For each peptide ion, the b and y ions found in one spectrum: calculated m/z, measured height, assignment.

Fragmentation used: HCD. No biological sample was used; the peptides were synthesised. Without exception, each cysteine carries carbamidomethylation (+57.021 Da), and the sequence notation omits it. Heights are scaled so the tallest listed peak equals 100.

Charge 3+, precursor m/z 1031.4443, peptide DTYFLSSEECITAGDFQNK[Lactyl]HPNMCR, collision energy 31
{380.145, 100} b3; {1689.695, 79} b15; {175.119, 69} y1; {527.214, 41} b4; {814.362, 35} b7; {727.330, 20} b6; {930.928, 19} y15++; {640.298, 15} b5; {1256.562, 15} y9; {759.832, 14} y11++;
{1128.504, 14} y8; {217.082, 13} b2; {1575.679, 11} y12; {1072.447, 5} b9; {677.286, 5} y5; {1314.071, 5} b22++; {564.755, 3} y8++; {1075.464, 3} y17++; {1403.631, 2} y10; {1747.764, 2} y14;
{1227.018, 1} y20++; {1860.848, 1} y15; {1283.560, 1} y21++; {407.676, 1} y6++

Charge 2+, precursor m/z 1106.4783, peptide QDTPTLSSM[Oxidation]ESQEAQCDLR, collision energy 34
{288.203, 100} y2; {175.119, 21} y1; {244.093, 15} b2; {403.230, 9} y3; {743.357, 3} b7; {345.140, 3} b3

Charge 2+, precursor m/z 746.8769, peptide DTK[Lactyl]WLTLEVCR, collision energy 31
{417.198, 100} b3; {175.119, 23} y1; {603.277, 19} b4; {716.361, 7} b5; {1059.536, 6} b8; {217.082, 5} b2; {817.409, 3} b6; {530.271, 3} b8++; {930.493, 1} b7; {676.345, 1} y5;
{689.363, 1} y10++; {579.806, 1} b9++

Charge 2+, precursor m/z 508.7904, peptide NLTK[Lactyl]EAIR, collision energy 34
{789.446, 100} y6; {688.399, 37} y5; {488.283, 28} y4; {175.119, 17} y1; {359.240, 12} y3; {228.134, 12} b2; {395.227, 5} y6++; {288.203, 5} y2; {902.531, 4} y7; {344.703, 3} y5++;
{329.182, 3} b3; {451.769, 1} y7++

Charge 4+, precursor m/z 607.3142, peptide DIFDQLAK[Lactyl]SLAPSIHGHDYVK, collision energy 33
{576.793, 100} y10++; {1152.580, 76} y10; {612.312, 58} y11++; {712.370, 42} y13++; {229.118, 40} b2; {855.411, 38} y7; {718.352, 34} y6; {812.428, 20} y14++; {147.113, 20} y1; {1223.617, 18} y11;
{428.209, 17} y7++; {847.947, 17} y15++; {732.356, 16} b6; {619.272, 15} b5; {409.245, 14} y3; {1055.527, 14} y9; {668.854, 13} y12++; {803.393, 10} b7; {528.267, 10} y9++; {1423.733, 9} y13;
{376.187, 8} b3; {246.181, 8} y2; {968.495, 8} y8; {661.330, 7} y5; {491.214, 7} b4; {524.271, 7} y4; {904.489, 6} y16++; {384.865, 5} y10+++; {541.954, 5} y14+++; {484.751, 5} y8++;
{1336.701, 4} y12; {331.169, 2} y5++; {686.361, 2} b12++; {1090.542, 2} b9; {502.258, 1} b8++; {565.634, 1} y15+++; {1026.031, 1} y18++

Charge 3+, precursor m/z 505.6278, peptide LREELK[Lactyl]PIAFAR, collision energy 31
{674.398, 100} y6; {464.262, 37} y4; {841.478, 25} b6; {641.362, 16} b5; {577.346, 16} y5; {337.703, 15} y6++; {175.119, 13} y1; {528.278, 11} b4; {393.224, 8} y3; {421.243, 5} b6++;
{469.769, 5} b7++; {270.192, 3} b2; {399.235, 2} b3; {246.156, 2} y2; {623.346, 1} y10++; {437.761, 1} y7++; {874.515, 1} y7; {701.396, 1} y11++; {526.311, 1} b8++; {1051.615, 1} b8;
{1122.652, 1} b9; {264.642, 1} b4++

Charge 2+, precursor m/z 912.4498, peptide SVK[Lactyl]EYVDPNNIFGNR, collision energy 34
{931.474, 100} y8; {1046.501, 25} y9; {387.224, 20} b3; {1308.633, 17} y11; {1145.570, 14} y10; {1437.676, 12} y12; {175.119, 12} y1; {516.266, 8} b4; {493.252, 8} y4; {346.183, 8} y3;
{606.336, 4} y5; {187.108, 4} b2; {834.422, 3} y7; {679.330, 2} b5; {720.379, 2} y6; {289.162, 1} y2; {1637.792, 1} y13

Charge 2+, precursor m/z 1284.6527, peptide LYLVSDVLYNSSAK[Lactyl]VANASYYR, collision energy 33
{277.155, 100} b2; {844.395, 42} y7; {1665.787, 39} y14; {1502.723, 38} y13; {390.239, 38} b3; {943.463, 37} y8; {1388.680, 27} y12; {175.119, 25} y1; {1778.871, 22} y15; {1143.579, 21} y9;
{691.366, 18} b6; {773.358, 17} y6; {588.278, 17} y4; {790.435, 15} b7; {1301.648, 15} y11; {1214.616, 13} y10; {659.315, 10} y5; {338.182, 10} y2